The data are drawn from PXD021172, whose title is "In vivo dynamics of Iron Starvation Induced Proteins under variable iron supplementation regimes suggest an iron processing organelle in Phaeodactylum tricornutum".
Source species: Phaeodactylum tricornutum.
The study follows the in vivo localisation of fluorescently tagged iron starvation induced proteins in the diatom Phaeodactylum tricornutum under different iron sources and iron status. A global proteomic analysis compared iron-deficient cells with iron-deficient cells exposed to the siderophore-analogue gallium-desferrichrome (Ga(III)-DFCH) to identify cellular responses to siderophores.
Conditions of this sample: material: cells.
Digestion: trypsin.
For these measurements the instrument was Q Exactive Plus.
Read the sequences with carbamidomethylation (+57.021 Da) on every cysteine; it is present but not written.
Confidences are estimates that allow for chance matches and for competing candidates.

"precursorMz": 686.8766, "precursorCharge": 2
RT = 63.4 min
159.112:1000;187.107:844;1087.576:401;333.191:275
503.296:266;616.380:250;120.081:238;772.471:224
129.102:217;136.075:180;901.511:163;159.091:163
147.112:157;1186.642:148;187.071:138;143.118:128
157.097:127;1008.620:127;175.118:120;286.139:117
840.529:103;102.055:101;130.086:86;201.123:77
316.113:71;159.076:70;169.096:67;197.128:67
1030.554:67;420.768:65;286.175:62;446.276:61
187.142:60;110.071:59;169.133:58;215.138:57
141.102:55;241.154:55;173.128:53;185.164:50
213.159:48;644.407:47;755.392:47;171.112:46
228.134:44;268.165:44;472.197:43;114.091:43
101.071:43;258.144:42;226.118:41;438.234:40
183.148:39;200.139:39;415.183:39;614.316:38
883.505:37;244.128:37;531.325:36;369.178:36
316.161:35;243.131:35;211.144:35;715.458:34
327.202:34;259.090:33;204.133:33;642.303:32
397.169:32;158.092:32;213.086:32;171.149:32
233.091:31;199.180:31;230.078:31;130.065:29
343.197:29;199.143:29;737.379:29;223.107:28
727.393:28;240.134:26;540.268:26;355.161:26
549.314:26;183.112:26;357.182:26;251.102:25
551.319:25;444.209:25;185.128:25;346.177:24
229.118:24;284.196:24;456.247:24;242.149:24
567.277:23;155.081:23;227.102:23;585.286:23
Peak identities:
| m/z | ion |
|---|---|
| 102.055 | E immonium |
| 129.102 | y1-H2O |
| 130.086 | y1-NH3 |
| 143.118 | int(LG-CO) |
| 147.112 | y1 |
| 157.097 | int(VG) |
| 159.076 | int(GE-CO) |
| 159.091 | W immonium |
| 159.112 | a2 |
| 169.096 | b2-H2O |
| 171.112 | int(LG) |
| 171.149 | int(VV-CO) |
| 185.164 | int(VL-CO) |
| 187.071 | int(GE) |
| 187.107 | b2 |
| 199.143 | int(VV) |
| 213.159 | int(VL) |
| 259.090 | int(EE) |
| 268.165 | b3-H2O |
| 284.196 | int(LGL) |
| 286.139 | int(VGE) |
| 286.175 | b3 |
| 316.113 | int(GEE) |
| 316.161 | y2-NH3 |
| 327.202 | int(GVLG) |
| 333.191 | y2 |
| 343.197 | b4 |
| 415.183 | int(VGEE) |
| 446.276 | y3 |
| 503.296 | y4 |
| 616.380 | y5 |
| 772.471 | y7 |
| 883.505 | y8-H2O |
| 901.511 | y8 |
| 1030.554 | y9 |
| 1087.576 | y10 |
| 1186.642 | y11 |
Top candidate: SVVGEEGVLGLWK [near certain]
Modified residues: none; Elemental formula: C63H101N15O19; Theoretical neutral mass: 1371.7398 Da; Precursor mass error: -0.9 ppm; Share of listed intensity explained: 66%; Cleavages seen: 10 of 12; Protein: Uncharacterized protein (PTTT1_LOCUS12726, A0A8J9S1X8); Neutral mass: 1371.739 Da